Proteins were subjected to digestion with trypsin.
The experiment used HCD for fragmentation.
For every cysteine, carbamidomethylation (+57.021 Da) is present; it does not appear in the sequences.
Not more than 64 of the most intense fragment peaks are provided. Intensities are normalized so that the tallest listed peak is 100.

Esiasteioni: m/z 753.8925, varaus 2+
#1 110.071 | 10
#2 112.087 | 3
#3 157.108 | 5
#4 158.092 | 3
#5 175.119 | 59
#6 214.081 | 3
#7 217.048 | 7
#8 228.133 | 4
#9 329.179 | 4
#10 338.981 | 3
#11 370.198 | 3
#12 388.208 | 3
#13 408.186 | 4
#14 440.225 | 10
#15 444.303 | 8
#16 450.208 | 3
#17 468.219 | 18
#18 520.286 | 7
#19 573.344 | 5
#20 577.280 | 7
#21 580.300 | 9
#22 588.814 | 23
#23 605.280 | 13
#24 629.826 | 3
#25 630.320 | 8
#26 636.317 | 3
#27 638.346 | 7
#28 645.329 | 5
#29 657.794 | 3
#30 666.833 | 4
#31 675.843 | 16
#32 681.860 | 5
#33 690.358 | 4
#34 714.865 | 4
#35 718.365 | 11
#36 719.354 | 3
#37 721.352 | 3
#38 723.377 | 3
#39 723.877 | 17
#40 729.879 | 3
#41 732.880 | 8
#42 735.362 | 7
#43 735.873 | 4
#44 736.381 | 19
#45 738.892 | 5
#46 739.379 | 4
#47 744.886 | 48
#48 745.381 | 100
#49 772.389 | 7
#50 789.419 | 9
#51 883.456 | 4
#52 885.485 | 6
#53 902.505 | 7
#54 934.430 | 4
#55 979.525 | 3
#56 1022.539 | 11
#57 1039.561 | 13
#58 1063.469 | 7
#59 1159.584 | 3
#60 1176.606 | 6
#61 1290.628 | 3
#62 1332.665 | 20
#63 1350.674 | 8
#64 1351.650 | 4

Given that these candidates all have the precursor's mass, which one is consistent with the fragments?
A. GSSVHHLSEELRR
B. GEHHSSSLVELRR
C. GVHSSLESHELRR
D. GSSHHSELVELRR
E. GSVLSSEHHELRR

A (GSSVHHLSEELRR). Compare the matched b and y ions: 18 for A, 7 for B, 12 for C, 9 for D and 8 for E.

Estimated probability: 99%
Annotated peaks: 110.071 immonium H, 112.087 immonium R-NH3, 157.108 y1-H2O, 158.092 y1-NH3, 175.119 y1, 214.081 b3-H2O, 388.208 int. HHL, 440.225 a5, 444.303 y3, 450.208 b5-H2O, 468.219 b5, 520.286 y8^2, 573.344 y4, 577.280 a6, 580.300 y9-NH3^2, 588.814 y9^2, 605.280 b6, 629.826 y10-NH3^2, 638.346 y10^2, 666.833 b12^2, 681.860 y11^2, 718.365 b7, 744.886 p-H2O^2, 745.381 p-NH3^2, 772.389 y6-NH3, 789.419 y6, 885.485 y7-NH3, 902.505 y7, 934.430 b9, 1022.539 y8-NH3, 1039.561 y8, 1063.469 b10, 1159.584 y9-NH3, 1176.606 y9, 1332.665 b12